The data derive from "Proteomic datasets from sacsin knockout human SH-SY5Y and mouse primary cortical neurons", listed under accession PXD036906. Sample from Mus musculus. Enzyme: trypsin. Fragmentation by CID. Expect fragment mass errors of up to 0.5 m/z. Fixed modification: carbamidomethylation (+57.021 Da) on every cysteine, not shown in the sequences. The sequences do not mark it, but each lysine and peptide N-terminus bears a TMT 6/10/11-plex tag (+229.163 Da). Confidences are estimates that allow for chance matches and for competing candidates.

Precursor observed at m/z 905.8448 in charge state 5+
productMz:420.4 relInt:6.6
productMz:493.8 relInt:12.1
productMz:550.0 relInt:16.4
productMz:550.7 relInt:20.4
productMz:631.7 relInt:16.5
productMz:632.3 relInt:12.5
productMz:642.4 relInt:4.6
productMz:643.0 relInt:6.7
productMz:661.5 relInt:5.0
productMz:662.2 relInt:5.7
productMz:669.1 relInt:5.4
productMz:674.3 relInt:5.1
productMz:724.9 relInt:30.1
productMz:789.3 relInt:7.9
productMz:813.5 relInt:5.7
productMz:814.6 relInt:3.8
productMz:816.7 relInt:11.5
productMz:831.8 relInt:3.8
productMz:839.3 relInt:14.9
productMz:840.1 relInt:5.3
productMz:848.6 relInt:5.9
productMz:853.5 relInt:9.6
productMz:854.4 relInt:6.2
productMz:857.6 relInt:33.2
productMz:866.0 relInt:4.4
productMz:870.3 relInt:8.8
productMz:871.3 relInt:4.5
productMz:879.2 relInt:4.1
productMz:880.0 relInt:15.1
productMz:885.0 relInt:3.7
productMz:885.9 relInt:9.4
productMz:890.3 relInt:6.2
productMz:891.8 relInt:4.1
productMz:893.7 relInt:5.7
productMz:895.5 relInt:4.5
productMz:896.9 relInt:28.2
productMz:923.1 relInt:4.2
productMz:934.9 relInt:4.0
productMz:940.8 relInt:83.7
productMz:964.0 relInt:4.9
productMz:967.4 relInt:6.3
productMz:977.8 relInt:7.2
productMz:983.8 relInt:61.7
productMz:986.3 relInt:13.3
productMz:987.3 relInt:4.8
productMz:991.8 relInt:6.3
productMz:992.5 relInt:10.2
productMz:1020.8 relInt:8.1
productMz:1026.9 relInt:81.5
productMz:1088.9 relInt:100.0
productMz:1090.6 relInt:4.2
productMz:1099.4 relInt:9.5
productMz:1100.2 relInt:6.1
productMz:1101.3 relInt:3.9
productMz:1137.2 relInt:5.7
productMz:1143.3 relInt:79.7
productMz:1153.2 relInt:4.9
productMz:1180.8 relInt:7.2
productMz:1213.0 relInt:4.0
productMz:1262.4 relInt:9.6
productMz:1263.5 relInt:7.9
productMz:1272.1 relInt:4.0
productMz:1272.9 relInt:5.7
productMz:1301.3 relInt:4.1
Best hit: DPINLGFLYWEEPDDTGHDVGPDSPLMGSVISDVDHK
Confidence: fairly high
Modifications: only the fixed ones | Formula: C196[13C]8H304N46[15N]2O66S | Monoisotopic mass: 4524.1837 Da | Precursor error: +0.9 ppm | Explained intensity: 35% | Backbone bonds with an ion: 10 of 36 | Observed mass: 4524.188 Da
Annotated peaks:
- b7++, 493.8
- b9++, 631.7
- b4, 669.1
- b10++, 724.9
- b6, 839.3
- b6 isotope, 840.1
- y14++, 857.6
- y25+++, 940.8
- y26+++, 983.8
- b7, 986.3
- b7 isotope, 987.3
- b8, 1099.4
- b8 isotope, 1100.2
- b9, 1262.4
- b9 isotope, 1263.5
- b20++, 1272.1